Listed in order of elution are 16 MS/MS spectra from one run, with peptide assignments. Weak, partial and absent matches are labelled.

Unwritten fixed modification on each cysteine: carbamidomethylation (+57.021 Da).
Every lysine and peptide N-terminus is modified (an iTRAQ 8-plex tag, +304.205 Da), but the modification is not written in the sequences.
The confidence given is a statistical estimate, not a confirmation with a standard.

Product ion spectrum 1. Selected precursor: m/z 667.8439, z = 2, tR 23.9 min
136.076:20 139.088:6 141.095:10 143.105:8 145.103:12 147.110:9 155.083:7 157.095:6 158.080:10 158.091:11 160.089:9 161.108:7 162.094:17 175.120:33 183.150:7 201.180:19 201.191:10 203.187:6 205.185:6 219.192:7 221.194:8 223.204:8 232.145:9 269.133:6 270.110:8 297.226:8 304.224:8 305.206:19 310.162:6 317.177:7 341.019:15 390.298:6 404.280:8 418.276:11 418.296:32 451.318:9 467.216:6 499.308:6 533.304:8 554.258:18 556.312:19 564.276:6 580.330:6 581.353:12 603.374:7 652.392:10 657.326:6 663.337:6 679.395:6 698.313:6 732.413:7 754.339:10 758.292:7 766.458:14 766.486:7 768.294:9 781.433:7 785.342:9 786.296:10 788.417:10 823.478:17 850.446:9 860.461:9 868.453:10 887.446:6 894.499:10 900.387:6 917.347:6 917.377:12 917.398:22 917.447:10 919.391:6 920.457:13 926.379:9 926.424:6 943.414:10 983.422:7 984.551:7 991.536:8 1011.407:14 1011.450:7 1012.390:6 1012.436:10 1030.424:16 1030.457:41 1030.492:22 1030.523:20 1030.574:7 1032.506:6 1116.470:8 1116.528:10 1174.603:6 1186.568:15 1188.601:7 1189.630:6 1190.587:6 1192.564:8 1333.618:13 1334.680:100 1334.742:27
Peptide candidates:
1. LYAESYER	0.99
Formula: C53[13C]7H91N14[15N]O19
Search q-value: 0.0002
Measured neutral mass: 1333.673 Da
Peak identities:
immonium Y 136.076
y1-17 158.091
y1 175.120
a1 390.298
b1 418.296
y3 467.216
y4 554.258
b2 581.353
b3 652.392
y6 754.339
b4 781.433
b5-18 850.446
y7-17 900.387
y7 917.398
p 1334.680

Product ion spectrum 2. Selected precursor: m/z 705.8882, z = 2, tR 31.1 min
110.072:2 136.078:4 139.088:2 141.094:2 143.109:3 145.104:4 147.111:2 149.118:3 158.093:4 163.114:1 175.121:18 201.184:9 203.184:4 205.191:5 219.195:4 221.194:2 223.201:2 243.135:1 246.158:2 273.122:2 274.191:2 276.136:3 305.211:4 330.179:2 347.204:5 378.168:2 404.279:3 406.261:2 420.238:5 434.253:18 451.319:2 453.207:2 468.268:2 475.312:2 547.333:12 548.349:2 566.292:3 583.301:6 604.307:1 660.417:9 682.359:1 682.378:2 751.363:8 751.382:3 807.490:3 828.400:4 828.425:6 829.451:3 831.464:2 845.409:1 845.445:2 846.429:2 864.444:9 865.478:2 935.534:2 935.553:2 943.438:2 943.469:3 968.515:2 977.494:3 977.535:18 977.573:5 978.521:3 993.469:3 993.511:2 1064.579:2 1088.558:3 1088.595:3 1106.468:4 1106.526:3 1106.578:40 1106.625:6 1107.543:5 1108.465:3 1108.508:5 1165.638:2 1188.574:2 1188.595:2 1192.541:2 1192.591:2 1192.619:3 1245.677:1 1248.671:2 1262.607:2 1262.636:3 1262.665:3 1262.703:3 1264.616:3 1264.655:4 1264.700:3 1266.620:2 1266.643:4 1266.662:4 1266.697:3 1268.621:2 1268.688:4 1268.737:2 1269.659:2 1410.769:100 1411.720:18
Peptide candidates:
1. ELIFQETAR	0.90
Formula: C56[13C]7H103N16[15N]O19
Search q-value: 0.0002
Measured neutral mass: 1409.762 Da
Peak identities:
y1-17 158.093
y1 175.121
y2 246.158
whole tag 305.211
y3-17 330.179
y3 347.204
a1 406.261
b1 434.253
b2 547.333
y5 604.307
b3 660.417
y6 751.382
b4 807.490
y7 864.444
b5 935.553
y8 977.535
b6 1064.579
b7 1165.638

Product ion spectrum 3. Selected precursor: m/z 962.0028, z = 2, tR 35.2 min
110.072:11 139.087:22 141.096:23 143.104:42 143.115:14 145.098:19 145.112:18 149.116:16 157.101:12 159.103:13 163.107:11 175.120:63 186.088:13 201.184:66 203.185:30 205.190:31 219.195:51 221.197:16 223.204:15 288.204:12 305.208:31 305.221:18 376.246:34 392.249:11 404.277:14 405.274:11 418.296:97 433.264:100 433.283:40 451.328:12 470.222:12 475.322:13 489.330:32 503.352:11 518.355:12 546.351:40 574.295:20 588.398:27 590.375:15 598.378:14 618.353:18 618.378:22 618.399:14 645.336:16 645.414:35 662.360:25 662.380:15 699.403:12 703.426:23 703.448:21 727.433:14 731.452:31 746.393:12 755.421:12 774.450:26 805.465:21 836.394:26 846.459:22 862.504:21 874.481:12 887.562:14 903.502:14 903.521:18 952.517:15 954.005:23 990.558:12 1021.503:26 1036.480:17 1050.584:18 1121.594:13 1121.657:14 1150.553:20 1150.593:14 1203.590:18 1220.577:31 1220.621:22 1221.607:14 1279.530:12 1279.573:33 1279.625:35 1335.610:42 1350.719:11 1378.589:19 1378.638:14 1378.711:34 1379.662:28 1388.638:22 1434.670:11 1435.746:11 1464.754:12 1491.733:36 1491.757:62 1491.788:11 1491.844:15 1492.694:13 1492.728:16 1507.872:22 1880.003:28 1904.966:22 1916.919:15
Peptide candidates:
1. LAVDALAEGGPEAYSR	0.90
Formula: C77[13C]7H135N22[15N]O28
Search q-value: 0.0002
Measured neutral mass: 1921.991 Da
Peak identities:
y1 175.120
b1 418.296
b2 489.330
b3 588.398
b4 703.426
y8 836.394
b6 887.562
y10 1036.480
y12 1220.577
y13 1335.610
y14 1434.670

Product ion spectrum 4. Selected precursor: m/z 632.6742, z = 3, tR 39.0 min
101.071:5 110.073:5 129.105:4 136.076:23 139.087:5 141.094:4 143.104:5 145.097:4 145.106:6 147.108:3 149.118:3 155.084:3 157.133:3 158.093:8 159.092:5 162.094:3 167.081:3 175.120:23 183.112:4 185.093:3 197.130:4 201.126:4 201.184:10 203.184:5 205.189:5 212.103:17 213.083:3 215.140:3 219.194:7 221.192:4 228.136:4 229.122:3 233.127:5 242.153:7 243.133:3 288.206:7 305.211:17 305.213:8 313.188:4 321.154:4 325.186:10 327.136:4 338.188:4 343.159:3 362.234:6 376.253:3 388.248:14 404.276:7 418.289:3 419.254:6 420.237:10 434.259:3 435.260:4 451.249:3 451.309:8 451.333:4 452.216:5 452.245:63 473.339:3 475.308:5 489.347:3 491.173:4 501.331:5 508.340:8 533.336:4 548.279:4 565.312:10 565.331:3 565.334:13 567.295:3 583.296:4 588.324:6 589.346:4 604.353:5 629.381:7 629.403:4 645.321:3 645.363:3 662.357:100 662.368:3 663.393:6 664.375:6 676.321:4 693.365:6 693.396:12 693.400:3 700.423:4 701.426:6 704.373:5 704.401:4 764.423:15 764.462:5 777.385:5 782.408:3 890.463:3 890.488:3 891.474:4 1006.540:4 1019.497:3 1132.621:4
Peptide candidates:
1. M(+15.99)IQALELDPNLYR	0.99
Formula: C77[13C]7H138N21[15N]O25S
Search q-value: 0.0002
Measured neutral mass: 1895.001 Da
Peak identities:
immonium Q 101.071
immonium Y 136.076
y1-17 158.093
y1 175.120
int. PN 212.103
int. LE-28 215.140
int. LE 243.133
whole tag 305.211
int. IQA 313.188
y2-17 321.154
int. PNL 325.186
y2 338.188
b1 452.245
b2-64 501.331
y4-17 548.279
y4 565.312
b2 565.331
y5-17 645.321
y5 662.357
b3 693.396
b4-64 700.423
b4 764.423
y6 777.385
y7 890.463
b6 1006.540
y8 1019.497
y9 1132.621

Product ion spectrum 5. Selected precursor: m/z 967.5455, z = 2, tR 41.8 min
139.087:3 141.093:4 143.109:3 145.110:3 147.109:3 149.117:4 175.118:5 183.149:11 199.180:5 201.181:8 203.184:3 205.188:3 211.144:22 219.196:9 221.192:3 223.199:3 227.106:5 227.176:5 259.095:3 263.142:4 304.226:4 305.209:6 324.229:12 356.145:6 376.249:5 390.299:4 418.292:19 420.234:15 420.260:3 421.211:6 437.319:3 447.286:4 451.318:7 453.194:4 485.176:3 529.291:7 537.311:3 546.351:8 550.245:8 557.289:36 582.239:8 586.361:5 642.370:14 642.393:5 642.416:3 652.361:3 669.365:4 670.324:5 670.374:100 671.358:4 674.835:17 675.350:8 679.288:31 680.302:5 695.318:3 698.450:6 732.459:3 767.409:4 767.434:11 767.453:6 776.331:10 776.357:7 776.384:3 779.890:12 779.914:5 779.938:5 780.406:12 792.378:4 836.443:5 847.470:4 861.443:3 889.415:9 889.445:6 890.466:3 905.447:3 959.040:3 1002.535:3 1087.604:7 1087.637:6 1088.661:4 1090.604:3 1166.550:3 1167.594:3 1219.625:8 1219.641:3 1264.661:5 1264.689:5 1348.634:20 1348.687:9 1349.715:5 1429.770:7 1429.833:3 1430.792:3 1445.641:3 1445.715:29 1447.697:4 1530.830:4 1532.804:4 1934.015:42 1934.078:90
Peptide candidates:
1. LSGGIDFNQPLVITR	0.60
Measured neutral mass: 1933.076 Da
Peak identities:
y1 175.118
whole tag 305.209
a1 390.299
b1 418.292
y6 698.450
b5 732.459
b6 847.470
p-17^2 959.040
y9 1087.637
b8-18 1090.604
b9-17 1219.625
y13 1429.770
p 1934.078

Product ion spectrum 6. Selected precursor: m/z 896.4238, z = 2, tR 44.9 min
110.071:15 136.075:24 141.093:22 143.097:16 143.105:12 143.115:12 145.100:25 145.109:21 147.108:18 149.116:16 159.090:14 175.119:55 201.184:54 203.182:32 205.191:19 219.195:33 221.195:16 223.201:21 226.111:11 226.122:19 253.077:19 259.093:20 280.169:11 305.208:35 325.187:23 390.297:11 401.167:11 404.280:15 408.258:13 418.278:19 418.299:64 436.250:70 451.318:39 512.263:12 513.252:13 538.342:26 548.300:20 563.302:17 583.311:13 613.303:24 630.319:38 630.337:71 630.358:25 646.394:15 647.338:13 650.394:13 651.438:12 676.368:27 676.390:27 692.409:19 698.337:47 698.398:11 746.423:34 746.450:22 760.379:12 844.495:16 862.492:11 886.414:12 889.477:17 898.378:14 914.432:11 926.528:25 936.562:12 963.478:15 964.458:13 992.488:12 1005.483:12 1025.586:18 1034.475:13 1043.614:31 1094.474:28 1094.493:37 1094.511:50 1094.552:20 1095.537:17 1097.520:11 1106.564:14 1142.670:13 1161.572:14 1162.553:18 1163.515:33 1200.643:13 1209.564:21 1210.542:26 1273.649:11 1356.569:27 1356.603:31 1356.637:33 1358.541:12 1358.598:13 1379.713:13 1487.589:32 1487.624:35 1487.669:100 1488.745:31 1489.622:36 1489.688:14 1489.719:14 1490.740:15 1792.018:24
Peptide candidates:
1. MFDMGFEPQVMR	0.99
Formula: C72[13C]7H122N19[15N]O21S3
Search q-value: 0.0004
Measured neutral mass: 1790.833 Da
Peak identities:
y1 175.119
a1 408.258
b1 436.250
b2 583.311
y5-17 613.303
y5 630.337
b3 698.337
b5 886.414
y8 963.478
y9 1094.511
y11 1356.603

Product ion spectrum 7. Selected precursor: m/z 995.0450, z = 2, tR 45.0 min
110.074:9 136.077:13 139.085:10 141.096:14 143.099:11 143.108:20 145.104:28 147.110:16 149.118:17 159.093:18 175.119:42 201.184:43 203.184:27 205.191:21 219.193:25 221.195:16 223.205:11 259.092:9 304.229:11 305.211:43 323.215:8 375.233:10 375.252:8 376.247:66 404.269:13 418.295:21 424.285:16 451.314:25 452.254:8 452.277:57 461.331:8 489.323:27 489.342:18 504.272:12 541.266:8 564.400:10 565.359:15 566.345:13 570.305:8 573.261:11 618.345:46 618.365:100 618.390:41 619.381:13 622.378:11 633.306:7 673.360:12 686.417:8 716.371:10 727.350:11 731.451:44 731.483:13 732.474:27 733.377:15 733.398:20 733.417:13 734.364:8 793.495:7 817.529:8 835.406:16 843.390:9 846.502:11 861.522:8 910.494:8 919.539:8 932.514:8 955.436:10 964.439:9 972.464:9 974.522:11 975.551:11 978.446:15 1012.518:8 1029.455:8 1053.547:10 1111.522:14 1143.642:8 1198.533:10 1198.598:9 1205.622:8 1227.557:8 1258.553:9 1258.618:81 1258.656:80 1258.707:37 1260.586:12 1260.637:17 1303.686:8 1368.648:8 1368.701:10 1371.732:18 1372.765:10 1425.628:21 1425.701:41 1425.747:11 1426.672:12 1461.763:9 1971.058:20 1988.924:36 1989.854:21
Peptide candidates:
1. ALEIPGEELPGVFSAR	0.90
Formula: C83[13C]7H145N22[15N]O27
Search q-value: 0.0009
Measured neutral mass: 1988.075 Da
Peak identities:
y1 175.119
whole tag 305.211
b1 376.247
a2 461.331
b2 489.342
y6-18 618.345
b3 618.365
y7-17 716.371
b4 731.451
y7 733.398
b8 1143.642
y12 1258.656
y13 1371.732

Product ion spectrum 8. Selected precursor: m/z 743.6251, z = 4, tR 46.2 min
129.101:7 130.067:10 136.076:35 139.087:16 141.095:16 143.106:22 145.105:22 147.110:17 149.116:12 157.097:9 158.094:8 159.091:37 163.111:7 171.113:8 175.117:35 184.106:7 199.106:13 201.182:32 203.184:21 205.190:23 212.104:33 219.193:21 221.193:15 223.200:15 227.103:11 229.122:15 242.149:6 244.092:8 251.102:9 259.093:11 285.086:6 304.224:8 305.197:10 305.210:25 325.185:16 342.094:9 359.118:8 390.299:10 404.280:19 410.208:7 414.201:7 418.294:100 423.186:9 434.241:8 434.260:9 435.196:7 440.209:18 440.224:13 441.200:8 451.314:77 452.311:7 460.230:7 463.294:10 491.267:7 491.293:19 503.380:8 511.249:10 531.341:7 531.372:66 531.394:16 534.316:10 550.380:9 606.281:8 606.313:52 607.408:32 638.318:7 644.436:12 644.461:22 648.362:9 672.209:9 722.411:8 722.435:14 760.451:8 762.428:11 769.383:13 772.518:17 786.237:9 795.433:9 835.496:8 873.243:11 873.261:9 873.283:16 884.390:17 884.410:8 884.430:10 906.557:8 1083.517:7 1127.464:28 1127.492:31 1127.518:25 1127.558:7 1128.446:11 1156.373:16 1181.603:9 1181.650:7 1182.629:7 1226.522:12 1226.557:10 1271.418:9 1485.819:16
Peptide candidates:
1. WDYDQDVPTPNLDAMALDGVK	0.99
Formula: C118[13C]14H203N31[15N]2O42S
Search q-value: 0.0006
Measured neutral mass: 2970.471 Da
Peak identities:
immonium Y 136.076
immonium W 159.091
whole tag 305.210
int. PNL 325.185
int. DQD 359.118
int. NLDA 414.201
y1 451.314
a1 463.294
b1 491.293
int. PNLDA 511.249
y2 550.380
b2 606.313
y3 607.408
int. PTPNLD 638.318
y4 722.435
b3 769.383
b4 884.410
y6 906.557
b6 1127.492
b7 1226.557

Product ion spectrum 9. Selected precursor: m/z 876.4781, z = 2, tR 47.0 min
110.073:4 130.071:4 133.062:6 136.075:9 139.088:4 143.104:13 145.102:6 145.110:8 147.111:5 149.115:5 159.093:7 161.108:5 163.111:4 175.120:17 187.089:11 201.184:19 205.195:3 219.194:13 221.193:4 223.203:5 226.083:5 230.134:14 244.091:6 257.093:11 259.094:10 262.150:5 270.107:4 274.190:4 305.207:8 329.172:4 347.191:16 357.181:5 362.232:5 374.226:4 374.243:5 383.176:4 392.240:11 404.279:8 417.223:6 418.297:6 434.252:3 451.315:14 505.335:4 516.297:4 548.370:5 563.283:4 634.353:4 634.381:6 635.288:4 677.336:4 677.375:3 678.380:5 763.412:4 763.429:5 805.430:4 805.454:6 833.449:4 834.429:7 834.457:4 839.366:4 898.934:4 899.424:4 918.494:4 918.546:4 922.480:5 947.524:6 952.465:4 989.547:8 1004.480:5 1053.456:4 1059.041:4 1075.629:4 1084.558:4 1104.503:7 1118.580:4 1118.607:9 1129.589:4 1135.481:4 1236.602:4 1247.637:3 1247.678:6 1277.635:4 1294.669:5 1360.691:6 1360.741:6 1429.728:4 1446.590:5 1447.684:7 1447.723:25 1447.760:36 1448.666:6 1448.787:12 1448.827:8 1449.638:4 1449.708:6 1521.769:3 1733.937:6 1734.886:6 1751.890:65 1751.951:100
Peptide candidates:
1. SLEEAIQFINQR	0.90
Formula: C70[13C]7H126N21[15N]O24
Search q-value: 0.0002
Measured neutral mass: 1750.942 Da
Peak identities:
y1 175.120
b1 392.240
y3 417.223
b2 505.335
b3 634.381
y5 677.375
b4 763.412
y6 805.430
b5 834.457
b6 947.524
y8 989.547
y9 1118.607
y10 1247.637
y11 1360.741

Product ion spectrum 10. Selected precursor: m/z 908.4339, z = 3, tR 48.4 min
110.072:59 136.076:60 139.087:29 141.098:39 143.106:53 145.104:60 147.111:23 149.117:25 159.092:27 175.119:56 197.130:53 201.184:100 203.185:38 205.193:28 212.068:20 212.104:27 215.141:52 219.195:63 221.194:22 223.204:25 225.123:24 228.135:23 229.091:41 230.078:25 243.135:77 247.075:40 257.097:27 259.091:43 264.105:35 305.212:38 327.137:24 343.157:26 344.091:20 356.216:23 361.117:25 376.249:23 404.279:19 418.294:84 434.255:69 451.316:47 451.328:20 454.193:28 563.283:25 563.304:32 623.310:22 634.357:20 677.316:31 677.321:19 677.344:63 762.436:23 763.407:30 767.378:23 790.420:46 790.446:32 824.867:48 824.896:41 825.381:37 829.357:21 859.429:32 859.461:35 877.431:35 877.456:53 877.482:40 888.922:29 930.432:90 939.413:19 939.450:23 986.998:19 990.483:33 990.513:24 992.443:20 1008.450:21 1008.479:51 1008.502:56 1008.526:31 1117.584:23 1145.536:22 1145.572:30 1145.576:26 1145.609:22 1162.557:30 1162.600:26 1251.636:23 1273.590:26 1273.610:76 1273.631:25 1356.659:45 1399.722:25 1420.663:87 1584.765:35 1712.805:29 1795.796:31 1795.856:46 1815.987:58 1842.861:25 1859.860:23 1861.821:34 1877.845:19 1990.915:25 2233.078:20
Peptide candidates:
1. EENLSMHQM(+15.99)LDQTLLELNNM	0.99
Formula: C106[13C]7H187N30[15N]O40S3
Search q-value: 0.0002
Measured neutral mass: 2722.280 Da
Peak identities:
immonium H 110.072
y2-17 247.075
y2 264.105
whole tag 305.212
y3-17 361.117
b1 434.255
b2 563.304
b3 677.344
a4 762.436
b10^2 767.378
b4 790.420
b11^2 824.896
b5-18 859.461
b5 877.456
b12^2 888.922
b13-18^2 930.432
b13^2 939.450
b14-18^2 986.998
b6-18 990.483
b6 1008.502
y19^2 1145.536
b7 1145.572
b8 1273.610
b9-64 1356.659
b9 1420.663
b11-64 1584.765
b13-18 1859.860
b13 1877.845
b14 1990.915
b16 2233.078

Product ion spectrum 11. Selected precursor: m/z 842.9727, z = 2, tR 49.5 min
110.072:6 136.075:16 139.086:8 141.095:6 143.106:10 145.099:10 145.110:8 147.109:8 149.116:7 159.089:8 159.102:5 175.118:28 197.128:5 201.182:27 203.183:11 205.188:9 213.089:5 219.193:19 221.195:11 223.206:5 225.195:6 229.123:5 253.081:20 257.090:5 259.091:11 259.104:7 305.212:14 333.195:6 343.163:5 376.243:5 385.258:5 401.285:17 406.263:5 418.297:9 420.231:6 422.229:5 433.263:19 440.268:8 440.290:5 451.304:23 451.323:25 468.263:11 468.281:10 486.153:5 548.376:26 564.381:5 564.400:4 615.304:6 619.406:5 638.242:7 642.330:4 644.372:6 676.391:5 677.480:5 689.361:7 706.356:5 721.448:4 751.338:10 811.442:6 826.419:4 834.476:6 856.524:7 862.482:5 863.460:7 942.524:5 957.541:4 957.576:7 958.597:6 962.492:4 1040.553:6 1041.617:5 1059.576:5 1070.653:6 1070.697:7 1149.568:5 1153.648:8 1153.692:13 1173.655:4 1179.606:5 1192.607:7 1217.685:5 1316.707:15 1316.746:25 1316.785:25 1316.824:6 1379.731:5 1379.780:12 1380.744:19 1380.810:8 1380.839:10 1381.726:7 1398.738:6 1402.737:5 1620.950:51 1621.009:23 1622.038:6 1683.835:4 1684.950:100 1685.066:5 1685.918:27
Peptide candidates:
1. YM(+15.99)LTLVQDILR	0.90
Formula: C69[13C]7H129N18[15N]O21S
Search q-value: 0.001
Measured neutral mass: 1683.931 Da
Peak identities:
immonium Y 136.075
y1 175.118
whole tag 305.212
y3 401.285
b1 468.281
b2 615.304
y5 644.372
b4-18 811.442
p-17^2 834.476
y7 856.524
b5 942.524
y8 957.576
y9 1070.653
y10-64 1153.692
y10 1217.685
b9-18 1379.731
b9-17 1380.744
p 1684.950

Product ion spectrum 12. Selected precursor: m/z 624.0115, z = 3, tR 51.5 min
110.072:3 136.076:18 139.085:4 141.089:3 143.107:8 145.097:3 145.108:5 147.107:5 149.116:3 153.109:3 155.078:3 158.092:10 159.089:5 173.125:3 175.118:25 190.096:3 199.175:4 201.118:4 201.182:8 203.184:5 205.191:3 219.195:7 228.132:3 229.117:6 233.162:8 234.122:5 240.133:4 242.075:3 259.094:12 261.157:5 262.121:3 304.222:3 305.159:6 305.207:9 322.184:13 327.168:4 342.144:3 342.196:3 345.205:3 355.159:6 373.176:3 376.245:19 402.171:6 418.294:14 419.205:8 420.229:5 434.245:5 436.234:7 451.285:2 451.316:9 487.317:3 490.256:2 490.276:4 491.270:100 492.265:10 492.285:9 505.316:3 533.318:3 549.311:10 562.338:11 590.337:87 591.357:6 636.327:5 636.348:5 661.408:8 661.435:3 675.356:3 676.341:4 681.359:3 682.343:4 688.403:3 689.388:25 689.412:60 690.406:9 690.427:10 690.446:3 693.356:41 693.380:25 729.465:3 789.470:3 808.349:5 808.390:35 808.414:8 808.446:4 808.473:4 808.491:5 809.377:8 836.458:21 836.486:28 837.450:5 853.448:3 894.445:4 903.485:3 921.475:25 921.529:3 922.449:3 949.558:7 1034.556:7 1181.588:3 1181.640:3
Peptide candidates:
1. ADVVFLLDGSINFR	0.99
Formula: C79[13C]7H136N21[15N]O24
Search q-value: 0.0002
Measured neutral mass: 1869.013 Da
Peak identities:
y1-17 158.092
y1 175.118
int. IN 228.132
int. LD 229.117
int. FL-28 233.162
int. FL 261.157
y2-17 305.159
y2 322.184
b1 376.245
y3-17 419.205
y3 436.234
b2 491.270
y4 549.311
a3 562.338
b3 590.337
y5 636.348
y6-18 675.356
y6-17 676.341
b4 689.412
y6 693.356
y7 808.390
b5 836.486
y8-18 903.485
y8 921.475
b6 949.558
y9 1034.556
y10 1181.640

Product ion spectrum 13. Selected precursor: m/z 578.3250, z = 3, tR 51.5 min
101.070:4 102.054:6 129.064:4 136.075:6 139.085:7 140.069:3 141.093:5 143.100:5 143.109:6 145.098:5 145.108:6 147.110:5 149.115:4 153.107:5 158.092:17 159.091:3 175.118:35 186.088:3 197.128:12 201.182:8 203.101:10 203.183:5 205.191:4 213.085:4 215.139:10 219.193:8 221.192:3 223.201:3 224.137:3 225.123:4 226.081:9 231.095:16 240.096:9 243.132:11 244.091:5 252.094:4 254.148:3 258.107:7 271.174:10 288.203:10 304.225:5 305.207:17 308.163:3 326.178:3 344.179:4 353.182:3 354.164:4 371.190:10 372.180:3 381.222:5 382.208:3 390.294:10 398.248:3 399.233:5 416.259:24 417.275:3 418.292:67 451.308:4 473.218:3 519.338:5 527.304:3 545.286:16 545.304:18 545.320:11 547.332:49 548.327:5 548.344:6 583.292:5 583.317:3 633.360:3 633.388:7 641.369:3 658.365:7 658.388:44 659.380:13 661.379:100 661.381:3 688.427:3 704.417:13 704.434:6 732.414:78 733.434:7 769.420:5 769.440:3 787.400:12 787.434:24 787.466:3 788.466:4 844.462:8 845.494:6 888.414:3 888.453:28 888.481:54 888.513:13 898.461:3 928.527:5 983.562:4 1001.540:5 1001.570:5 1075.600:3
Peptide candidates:
1. LENALTELEQLR	0.99
Formula: C68[13C]7H129N20[15N]O25
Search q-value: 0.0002
Measured neutral mass: 1731.953 Da
Peak identities:
immonium Q 101.070
immonium E 102.054
y1-17 158.092
y1 175.118
int. NA 186.088
int. LT-18 197.128
int. TE-28 203.101
int. TE-18 213.085
int. LT 215.139
int. EL-18 225.123
int. EN-18 226.081
int. TE 231.095
int. EQ-18 240.096
int. EL 243.132
int. EN 244.091
int. EQ 258.107
y2-17 271.174
y2 288.203
int. LTE 344.179
int. LEQ-18 353.182
int. LEQ 371.190
a1 390.294
y3-18 398.248
y3-17 399.233
y3 416.259
b1 418.292
a2 519.338
y4 545.304
b2 547.332
a3 633.388
y5-17 641.369
y5 658.388
b3 661.381
b4 732.414
y6-18 769.420
y6 787.434
b5 845.494
y7 888.481
b6-18 928.527
y8-18 983.562
y8 1001.570
b7 1075.600

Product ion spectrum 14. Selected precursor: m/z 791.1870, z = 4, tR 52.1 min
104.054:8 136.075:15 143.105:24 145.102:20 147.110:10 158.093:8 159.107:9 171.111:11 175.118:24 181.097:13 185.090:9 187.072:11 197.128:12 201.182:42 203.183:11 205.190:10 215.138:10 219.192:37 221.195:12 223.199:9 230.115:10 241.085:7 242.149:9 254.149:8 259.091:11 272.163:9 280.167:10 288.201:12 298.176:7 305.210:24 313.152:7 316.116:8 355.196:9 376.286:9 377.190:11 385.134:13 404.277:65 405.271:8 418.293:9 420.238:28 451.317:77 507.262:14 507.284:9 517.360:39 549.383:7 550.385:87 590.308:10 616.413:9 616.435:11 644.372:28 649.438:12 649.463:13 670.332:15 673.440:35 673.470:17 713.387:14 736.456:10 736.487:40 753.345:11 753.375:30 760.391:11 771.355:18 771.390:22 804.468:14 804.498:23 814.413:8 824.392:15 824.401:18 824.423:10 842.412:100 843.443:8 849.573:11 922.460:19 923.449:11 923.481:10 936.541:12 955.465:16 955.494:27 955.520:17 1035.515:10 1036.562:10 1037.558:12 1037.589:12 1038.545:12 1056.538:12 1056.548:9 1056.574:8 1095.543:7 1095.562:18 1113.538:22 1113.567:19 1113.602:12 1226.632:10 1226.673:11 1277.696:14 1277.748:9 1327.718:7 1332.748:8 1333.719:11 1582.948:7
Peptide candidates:
1. DSYTALTGLTTQIQSGEELLSVVK	0.99
Formula: C125[13C]14H233N33[15N]2O47
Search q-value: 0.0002
Measured neutral mass: 3160.719 Da
Peak identities:
immonium Y 136.075
whole tag 305.210
int. GEE 316.116
b1 420.238
y1 451.317
b2 507.262
y2 550.385
y3 649.463
b3 670.332
y4 736.487
b4-18 753.375
b4 771.390
b5-18 824.401
b5 842.412
y5 849.573
b6 955.494
b7-18 1038.545
b7 1056.548
b8-18 1095.562
b8 1113.567
b9 1226.673
y9 1277.748
b10 1327.718

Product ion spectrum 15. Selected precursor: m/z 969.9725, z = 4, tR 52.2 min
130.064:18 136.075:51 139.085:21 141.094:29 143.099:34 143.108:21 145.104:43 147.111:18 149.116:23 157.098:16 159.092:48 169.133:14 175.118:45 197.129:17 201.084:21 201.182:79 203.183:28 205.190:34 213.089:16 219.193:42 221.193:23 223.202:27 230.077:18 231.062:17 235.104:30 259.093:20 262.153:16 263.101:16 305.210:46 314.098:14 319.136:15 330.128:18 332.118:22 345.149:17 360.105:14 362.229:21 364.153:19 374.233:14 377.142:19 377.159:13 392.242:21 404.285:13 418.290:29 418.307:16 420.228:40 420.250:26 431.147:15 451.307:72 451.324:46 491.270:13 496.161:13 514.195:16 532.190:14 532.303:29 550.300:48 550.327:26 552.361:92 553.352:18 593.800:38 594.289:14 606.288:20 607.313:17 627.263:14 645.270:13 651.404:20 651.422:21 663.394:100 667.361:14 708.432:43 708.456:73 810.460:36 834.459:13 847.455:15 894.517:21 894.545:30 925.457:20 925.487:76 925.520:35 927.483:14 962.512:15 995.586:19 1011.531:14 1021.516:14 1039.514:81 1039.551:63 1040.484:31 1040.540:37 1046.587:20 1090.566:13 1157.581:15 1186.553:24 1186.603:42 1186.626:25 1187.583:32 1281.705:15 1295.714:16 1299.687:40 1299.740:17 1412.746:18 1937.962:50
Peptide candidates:
1. SGTIFDNFLITNDEAYAEEFGNETWGVTK	0.99
Formula: C161[13C]14H258N40[15N]2O57
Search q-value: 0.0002
Measured neutral mass: 3875.861 Da
Peak identities:
immonium Y 136.075
immonium W 159.092
whole tag 305.210
int. AEE 330.128
int. EAY 364.153
int. FDN 377.142
b1 392.242
y1 451.324
b3-18 532.303
y2 552.361
y3 651.422
b4 663.394
y4 708.456
b5 810.460
y5 894.545
b6 925.487
y6 995.586
b7-18 1021.516
b7 1039.551
b8 1186.603
y9 1295.714
b9 1299.687
b10 1412.746

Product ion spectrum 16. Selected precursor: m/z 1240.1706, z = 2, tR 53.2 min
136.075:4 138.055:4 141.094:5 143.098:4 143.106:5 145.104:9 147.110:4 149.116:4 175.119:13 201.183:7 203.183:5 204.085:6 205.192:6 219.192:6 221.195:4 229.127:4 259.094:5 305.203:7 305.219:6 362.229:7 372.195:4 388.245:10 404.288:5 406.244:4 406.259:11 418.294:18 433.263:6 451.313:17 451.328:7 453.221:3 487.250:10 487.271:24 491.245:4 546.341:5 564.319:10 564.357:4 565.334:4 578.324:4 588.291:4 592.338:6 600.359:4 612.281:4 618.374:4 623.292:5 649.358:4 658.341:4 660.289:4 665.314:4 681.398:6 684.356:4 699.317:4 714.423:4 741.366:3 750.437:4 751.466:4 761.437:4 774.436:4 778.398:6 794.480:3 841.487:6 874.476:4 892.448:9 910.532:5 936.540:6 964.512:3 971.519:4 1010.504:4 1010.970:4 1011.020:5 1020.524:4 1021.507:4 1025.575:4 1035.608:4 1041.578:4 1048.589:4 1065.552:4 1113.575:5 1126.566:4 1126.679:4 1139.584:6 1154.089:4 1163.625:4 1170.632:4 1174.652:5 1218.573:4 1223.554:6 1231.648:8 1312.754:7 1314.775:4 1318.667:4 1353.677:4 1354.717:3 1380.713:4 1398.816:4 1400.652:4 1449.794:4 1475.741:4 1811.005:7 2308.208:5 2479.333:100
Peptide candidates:
1. TWWNQFSVTALQLLPTNR	0.99
Formula: C108[13C]7H175N30[15N]O30
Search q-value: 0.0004
Measured neutral mass: 2478.327 Da
Peak identities:
y1 175.119
y3-18 372.195
b1 406.259
y4 487.271
b2 592.338
a3 750.437
y7 841.487
b4 892.448
b5 1020.524
y10 1126.679
p-17^2 1231.648
y12 1312.754
b8 1353.677
p 2479.333

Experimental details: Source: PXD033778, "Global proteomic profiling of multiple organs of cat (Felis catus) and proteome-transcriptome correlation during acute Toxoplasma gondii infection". The sample was taken from Felis catus. Experimental condition: time: 7 days post-infection. Digested with trypsin. The data come from TripleTOF 5600.